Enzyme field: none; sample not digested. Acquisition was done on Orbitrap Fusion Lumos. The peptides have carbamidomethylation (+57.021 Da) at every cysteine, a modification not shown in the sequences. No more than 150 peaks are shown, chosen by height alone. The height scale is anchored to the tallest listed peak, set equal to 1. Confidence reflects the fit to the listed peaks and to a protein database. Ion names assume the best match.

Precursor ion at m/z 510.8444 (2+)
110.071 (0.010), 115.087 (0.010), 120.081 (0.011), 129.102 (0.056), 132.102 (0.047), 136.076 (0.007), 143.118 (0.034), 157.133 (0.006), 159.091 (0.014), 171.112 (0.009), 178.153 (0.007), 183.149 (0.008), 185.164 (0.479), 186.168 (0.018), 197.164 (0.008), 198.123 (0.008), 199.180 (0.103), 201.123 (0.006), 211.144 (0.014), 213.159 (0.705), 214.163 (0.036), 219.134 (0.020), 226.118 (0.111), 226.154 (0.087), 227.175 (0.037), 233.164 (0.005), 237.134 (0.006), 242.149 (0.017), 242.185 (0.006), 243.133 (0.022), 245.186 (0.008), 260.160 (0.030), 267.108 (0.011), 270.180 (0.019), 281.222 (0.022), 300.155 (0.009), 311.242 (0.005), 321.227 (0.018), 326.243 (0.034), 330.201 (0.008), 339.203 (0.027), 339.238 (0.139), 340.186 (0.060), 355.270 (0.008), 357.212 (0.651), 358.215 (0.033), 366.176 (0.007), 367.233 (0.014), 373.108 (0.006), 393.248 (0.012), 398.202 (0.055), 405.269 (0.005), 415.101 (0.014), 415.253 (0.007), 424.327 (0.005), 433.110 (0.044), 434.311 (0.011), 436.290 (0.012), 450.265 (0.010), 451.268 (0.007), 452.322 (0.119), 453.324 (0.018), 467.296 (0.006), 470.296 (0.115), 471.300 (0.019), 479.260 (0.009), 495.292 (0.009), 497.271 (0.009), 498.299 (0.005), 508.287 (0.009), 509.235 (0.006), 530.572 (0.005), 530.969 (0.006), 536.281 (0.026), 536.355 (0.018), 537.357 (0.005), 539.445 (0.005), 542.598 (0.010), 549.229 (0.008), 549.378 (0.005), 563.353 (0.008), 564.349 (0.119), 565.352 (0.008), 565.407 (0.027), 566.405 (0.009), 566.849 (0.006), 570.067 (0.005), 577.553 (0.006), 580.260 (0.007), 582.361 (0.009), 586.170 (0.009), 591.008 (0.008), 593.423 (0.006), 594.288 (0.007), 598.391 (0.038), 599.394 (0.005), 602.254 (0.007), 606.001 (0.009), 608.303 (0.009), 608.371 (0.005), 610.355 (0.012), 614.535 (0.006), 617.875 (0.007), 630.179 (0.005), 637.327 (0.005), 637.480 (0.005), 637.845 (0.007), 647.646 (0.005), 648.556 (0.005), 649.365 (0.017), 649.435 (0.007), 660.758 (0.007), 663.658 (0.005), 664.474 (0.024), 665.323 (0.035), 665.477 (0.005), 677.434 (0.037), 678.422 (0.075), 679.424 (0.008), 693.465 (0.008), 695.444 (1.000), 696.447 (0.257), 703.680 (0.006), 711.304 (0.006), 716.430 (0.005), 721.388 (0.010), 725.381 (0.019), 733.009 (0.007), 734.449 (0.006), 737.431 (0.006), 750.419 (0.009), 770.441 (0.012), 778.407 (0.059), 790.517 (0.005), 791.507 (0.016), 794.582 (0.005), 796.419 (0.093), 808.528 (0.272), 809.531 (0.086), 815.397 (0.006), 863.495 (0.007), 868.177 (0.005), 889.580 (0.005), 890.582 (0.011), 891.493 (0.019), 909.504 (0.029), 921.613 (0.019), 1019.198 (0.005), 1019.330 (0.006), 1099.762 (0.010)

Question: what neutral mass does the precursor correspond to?
That works out to 1019.674 Da: (m/z − 1.00728) × 2.

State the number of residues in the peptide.
Length: 9 residues.

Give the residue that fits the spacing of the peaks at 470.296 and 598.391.
The spacing comes out at 128.095. That corresponds to lysine (K), residue mass 128.095.

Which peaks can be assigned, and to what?
132.102 y1
183.149 int(IP-28)
185.164 a2
186.168 a2 M+1
198.123 int(PQ-28)
199.180 int(LI-28)
211.144 int(IP)
213.159 b2
214.163 b2 M+1
226.118 int(PQ)
226.154 int(PK)
227.175 int(LI)
242.149 y2-18
242.185 int(KL)
243.133 y2-17
260.160 y2
326.243 b3
339.203 y3-18
339.238 int(IPK)
340.186 y3-17
357.212 y3
358.215 y3 M+1
436.290 b8-18^2
452.322 int(LIPK)
453.324 int(LIPK) M+1
467.296 int(KLPQ)
470.296 y4
471.300 y4 M+1
564.349 int(PKLPQ)
565.352 int(PKLPQ) M+1
598.391 y5
599.394 y5 M+1
664.474 b6
665.477 b6 M+1
678.422 y6-17
679.424 y6-17 M+1
695.444 y6
696.447 y6 M+1
791.507 y7-17
808.528 y7
809.531 y7 M+1
889.580 b8
921.613 y8

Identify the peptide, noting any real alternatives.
{"VLIPKLPQL": "very high, 99%"}